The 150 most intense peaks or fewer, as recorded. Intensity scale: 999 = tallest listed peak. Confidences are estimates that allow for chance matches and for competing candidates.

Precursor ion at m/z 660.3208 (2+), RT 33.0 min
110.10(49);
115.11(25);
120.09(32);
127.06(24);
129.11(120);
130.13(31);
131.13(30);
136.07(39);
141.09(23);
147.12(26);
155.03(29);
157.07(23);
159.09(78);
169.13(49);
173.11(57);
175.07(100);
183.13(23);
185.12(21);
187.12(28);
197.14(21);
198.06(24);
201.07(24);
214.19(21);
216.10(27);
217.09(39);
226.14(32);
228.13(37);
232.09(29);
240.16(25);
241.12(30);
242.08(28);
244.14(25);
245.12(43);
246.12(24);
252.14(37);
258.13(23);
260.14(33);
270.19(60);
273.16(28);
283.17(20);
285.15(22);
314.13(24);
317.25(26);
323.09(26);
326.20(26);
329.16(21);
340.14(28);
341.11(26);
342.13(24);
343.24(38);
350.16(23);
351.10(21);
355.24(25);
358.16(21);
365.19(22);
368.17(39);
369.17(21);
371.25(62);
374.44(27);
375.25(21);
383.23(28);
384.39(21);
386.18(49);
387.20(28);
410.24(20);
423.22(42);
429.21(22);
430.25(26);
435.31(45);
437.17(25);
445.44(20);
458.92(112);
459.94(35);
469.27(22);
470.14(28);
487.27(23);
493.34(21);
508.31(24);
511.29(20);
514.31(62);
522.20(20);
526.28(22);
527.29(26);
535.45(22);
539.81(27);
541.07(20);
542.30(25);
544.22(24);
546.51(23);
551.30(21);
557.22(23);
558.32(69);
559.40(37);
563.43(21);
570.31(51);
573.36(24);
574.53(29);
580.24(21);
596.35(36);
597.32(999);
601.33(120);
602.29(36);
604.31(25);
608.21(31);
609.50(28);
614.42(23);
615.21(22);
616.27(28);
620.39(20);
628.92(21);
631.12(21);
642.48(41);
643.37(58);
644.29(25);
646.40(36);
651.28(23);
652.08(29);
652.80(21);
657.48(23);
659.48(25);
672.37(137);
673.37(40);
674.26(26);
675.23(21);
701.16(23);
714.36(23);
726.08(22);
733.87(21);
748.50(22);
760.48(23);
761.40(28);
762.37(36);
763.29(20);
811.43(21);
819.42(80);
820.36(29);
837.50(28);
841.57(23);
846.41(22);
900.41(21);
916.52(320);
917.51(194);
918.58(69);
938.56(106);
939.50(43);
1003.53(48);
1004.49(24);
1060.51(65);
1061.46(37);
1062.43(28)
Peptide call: TGTGSPFAGNSPAR
Estimated confidence: almost certain, 99%
PTMs: none
Error: +0.4 ppm
Matched intensity: 26%
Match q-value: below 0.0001
Source protein: Zinc finger CCCH domain-containing protein 4 (Zc3h4, Q6ZPZ3)
Protein positions: 1266-1279
Organism: Mus musculus
Fragment assignments: 916.52 y9 | 917.51 y9 isotope | 672.37 y7 | 601.33 y6 | 458.92 y9++ | 175.07 y1 | 819.42 y8 | 159.09 b2 | 1060.51 y11 | 386.18 b5-H2O | 1003.53 y10 | 673.37 y7 isotope | 343.24 y3 | 1061.46 y11 isotope | 602.29 y6 isotope | 260.14 b3 | 120.09 imm. F | 820.36 y8 isotope | 430.25 y4 | 317.25 b4 | 1004.49 y10 isotope | 544.22 y5 | 141.09 b2-H2O

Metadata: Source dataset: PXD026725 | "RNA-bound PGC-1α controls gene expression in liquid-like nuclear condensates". This sample is of Mus musculus origin. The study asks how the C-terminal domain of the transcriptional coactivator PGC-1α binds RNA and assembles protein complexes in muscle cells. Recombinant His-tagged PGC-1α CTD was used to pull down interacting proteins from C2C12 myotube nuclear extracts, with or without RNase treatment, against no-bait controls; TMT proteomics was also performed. Cleavage enzyme: trypsin. MS2 resolution: low (0.5 m/z tolerance).